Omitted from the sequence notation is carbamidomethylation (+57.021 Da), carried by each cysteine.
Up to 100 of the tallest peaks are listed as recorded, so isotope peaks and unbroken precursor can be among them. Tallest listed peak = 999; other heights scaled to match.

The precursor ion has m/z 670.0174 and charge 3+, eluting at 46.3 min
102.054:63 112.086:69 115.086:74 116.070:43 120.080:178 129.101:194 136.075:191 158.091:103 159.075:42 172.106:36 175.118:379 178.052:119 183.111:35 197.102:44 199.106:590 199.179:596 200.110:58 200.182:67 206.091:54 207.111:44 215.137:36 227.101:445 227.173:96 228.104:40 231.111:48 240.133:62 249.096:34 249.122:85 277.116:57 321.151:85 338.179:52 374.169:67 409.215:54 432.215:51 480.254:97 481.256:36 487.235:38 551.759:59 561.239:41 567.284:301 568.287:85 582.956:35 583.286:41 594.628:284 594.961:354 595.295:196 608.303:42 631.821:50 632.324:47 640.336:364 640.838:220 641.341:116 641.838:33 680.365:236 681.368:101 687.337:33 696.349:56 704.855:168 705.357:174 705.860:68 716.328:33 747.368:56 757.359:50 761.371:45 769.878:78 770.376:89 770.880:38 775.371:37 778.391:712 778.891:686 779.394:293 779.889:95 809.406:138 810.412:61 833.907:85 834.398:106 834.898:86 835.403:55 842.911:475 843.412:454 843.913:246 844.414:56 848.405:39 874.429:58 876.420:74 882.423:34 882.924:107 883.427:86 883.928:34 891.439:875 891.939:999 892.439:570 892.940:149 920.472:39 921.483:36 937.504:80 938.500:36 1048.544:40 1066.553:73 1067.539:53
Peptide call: LLPEFEGREKEISAAYR
Confidence: 99%
Modifications: none | Formula: C90H142N24O28 | Error: -6.1 ppm | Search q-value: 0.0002 | Source protein: Polyribonucleotide nucleotidyltransferase (pnp, Q8CJQ6) | Residues the ladder does not order: G7-R8
Marked peaks: y15^2 M+1 891.939; y15^2 891.439; y13^2 778.391; y13^2 M+1 778.891; a2 199.179; internal PE-28 199.106; y15^2 M+2 892.439; y14^2 842.911; y14^2 M+1 843.412; internal PE 227.101; y1 175.118; y11^2 640.336; y15^3 M+1 594.961; y5 567.284; y13^2 M+2 779.394; y15^3 594.628; y14^2 M+2 843.913; y6 680.365; y11^2 M+1 640.838; y15^3 M+2 595.295; imm(Y) 136.075; imm(F) 120.080; y12^2 M+1 705.357; y12^2 704.855; y15^2 M+3 892.940; y7 809.406; y11^2 M+2 641.341; y15-17^2 882.924; y14-17^2 834.398; y1-17 158.091; y6 M+1 681.368; y4 480.254; b2 227.173; y13^2 M+3 779.889; y13-17^2 M+1 770.376; y15-17^2 M+1 883.427; y14-17^2 M+1 834.898; y14-18^2 833.907; internal EF-28 249.122; y5 M+1 568.287; y2-17 321.151; y8 937.504; y13-17^2 769.878; y9 1066.553; imm(R-17) 112.086; y12^2 M+2 705.860; a2 M+1 200.182; internal PEF 374.169; imm(E) 102.054; y7 M+1 810.412; internal PE-28 M+1 200.110; internal EF 277.116; y14^2 M+3 844.414; y12-17^2 696.349; y14-17^2 M+2 835.403; y3 409.215; y2 338.179; y11-17^2 631.821; y16^3 632.324; internal SA 159.075; internal PE M+1 228.104; y9-18 1048.544; y8-17 920.472; y13-17^2 M+2 770.880; y8 M+1 938.500; y4 M+1 481.256; y8-17 M+1 921.483; y15-17^2 M+2 883.928; y15-18^2 882.423; internal PEFEGR 716.328; y11^2 M+3 641.838

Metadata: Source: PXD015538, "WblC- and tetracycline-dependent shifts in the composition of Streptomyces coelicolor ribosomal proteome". Species: Streptomyces coelicolor A3(2). Experimental condition: strain: A3(2); material: 70S ribosome fraction; genotype: wild type; treatment: untreated. Digestion protease: trypsin. The spectra come from Q Exactive, and fragmentation was by HCD.